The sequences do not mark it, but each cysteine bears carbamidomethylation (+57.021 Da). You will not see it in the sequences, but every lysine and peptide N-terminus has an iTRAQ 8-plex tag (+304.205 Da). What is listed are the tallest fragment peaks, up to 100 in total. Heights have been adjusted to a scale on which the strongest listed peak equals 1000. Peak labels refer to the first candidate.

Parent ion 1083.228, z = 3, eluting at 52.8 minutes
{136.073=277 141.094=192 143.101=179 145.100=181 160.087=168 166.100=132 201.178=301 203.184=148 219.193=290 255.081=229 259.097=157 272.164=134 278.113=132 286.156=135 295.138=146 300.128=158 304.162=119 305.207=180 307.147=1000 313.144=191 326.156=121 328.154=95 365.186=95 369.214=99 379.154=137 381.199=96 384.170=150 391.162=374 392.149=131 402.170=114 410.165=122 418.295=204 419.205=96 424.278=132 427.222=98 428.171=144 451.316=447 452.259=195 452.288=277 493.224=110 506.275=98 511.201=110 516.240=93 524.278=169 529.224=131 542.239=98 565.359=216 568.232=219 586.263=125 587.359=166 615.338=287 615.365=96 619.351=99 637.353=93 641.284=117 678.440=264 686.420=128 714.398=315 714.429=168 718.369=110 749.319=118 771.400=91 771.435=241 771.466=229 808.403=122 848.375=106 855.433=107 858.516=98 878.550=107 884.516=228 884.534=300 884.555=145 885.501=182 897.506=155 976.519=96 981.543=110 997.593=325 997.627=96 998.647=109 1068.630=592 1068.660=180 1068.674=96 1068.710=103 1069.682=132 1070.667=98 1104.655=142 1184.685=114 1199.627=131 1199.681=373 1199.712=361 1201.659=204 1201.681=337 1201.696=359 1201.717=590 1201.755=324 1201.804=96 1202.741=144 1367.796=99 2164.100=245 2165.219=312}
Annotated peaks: [(451.316, "y1 +K"), (565.359, "y2 +N"), (678.440, "y3 +L"), (878.550, "y5 +TV"), (1104.655, "y7 +PE"), (1201.717, "y8 +P"), (976.519, "y16(2+)"), (452.288, "b1 +F"), (615.338, "b2 +Y"), (771.435, "b4 +VG"), (884.516, "b5 +L"), (997.593, "b6 +L"), (1068.630, "b7 +A"), (1199.681, "b8 +M"), (1367.796, "b10 +PA"), (1184.685, "y8-NH3"), (424.278, "a1"), (587.359, "a2"), (686.420, "a3"), (529.224, "PAGSDT internal"), (637.353, "PPETVL internal")]
Possible identities:
  FYVGLLAMPAGSDTGYVPPETVLNK	99%
PTMs: only the fixed ones
Theoretical neutral mass: 3246.7460 Da
Explained intensity: 27%
Bond coverage: 15 of 24
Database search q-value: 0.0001
Precursor neutral mass: 3246.662 Da
Order not fixed by the main ion series: V3-G4, G11-V17, P19-E20, T21-V22

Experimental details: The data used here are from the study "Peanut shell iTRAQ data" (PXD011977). The sample was taken from Arachis hypogaea. The sample: run type: fraction series; material: shell; extract: high-pH reversed-phase peptide fraction; itraq channels: mixed treatment conditions. enzyme=trypsin. Note that the instrument was TripleTOF 5600.